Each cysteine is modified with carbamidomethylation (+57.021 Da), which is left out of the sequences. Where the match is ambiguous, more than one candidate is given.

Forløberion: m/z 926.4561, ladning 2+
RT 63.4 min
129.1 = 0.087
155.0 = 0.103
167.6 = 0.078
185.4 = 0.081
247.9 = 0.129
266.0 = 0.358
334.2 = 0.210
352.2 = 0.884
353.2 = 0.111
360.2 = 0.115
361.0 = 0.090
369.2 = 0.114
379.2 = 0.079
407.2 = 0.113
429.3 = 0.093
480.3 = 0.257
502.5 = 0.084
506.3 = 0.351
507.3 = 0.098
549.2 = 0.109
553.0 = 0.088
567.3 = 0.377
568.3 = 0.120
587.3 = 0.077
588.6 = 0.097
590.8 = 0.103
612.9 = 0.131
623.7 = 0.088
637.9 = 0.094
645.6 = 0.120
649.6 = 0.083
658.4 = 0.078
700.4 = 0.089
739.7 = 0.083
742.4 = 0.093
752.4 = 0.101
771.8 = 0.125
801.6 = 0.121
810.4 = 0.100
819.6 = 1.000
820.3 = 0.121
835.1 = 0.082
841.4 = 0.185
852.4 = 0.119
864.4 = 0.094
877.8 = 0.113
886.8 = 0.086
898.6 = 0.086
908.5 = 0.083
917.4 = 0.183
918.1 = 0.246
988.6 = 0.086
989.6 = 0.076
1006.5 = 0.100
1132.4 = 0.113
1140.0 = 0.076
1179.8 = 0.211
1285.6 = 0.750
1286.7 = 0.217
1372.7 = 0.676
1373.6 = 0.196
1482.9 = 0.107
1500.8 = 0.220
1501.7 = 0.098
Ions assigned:
506.3: y4
841.4: y7
988.6: y8
1285.6: y11
1372.7: y12
1500.8: y13
819.6: y14++
352.2: b3
480.3: b4
567.3: b5
864.4: b8
334.2: b3-H2O
917.4: parent-H2O++
353.2: b3 isotope
507.3: y4 isotope
568.3: b5 isotope
1286.7: y11 isotope
1373.6: y12 isotope
1501.7: y13 isotope
Candidate sequences:
#1 TIHQSPEAFGYDAFLR [90%]
Elemental formula: C85H122N22O25
Monoisotopic mass: 1850.8951 Da
Backbone bonds with an ion: 7 of 15
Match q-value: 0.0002
Order not shown by the fragments: T1-I2, P6-A8, G10-D12, A13-R16

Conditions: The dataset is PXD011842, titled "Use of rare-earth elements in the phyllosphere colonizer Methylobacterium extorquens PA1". Species: Methylorubrum extorquens PA1. Recorded for this sample: strain: PA1; material: bacterial cells. Protease for the digest: trypsin. Data were collected with HCD fragmentation on Orbitrap Fusion. Fragment masses are of low resolution, good to about 0.5 m/z.